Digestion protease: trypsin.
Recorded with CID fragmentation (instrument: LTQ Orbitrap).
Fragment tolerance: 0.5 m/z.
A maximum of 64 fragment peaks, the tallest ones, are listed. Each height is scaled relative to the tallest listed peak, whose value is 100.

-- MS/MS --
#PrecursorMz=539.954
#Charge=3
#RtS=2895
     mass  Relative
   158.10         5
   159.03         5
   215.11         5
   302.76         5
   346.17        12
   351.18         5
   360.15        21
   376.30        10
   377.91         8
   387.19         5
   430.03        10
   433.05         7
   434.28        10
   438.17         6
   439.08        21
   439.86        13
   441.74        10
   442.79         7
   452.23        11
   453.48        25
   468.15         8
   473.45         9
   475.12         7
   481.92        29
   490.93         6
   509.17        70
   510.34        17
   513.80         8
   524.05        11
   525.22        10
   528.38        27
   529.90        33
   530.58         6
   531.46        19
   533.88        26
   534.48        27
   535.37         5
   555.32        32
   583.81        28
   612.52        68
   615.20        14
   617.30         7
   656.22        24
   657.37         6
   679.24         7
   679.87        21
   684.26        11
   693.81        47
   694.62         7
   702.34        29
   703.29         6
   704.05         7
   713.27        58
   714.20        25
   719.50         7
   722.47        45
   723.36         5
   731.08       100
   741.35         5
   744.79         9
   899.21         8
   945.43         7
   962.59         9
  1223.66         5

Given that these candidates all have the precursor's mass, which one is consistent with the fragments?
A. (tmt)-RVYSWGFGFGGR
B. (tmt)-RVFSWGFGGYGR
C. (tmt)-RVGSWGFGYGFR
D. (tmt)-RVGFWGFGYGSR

Best fit: B
Tally of matched b and y ions: 3 for A, 16 for B, 2 for C and 4 for D.

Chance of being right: 99%
What each peak is:
mz,ion
158.10,y1-NH3+
215.11,y2-NH3+
360.15,b4++
434.28,y4-H2O+
452.23,y4+
453.48,b5++
468.15,b2-NH3+
481.92,b6++
509.17,y5+
510.34,y5+ isotope
533.88,prec-H2O+++
555.32,b7++
583.81,b8++
612.52,b9++
615.20,b3-NH3+
656.22,y6+
657.37,y6+ isotope
693.81,b10++
702.34,b4-NH3+
703.29,b4-NH3+ isotope
713.27,y7+
714.20,y7+ isotope
719.50,b4+
722.47,b11++
899.21,y8+
945.43,b6-NH3+
962.59,b6+
1223.66,b9+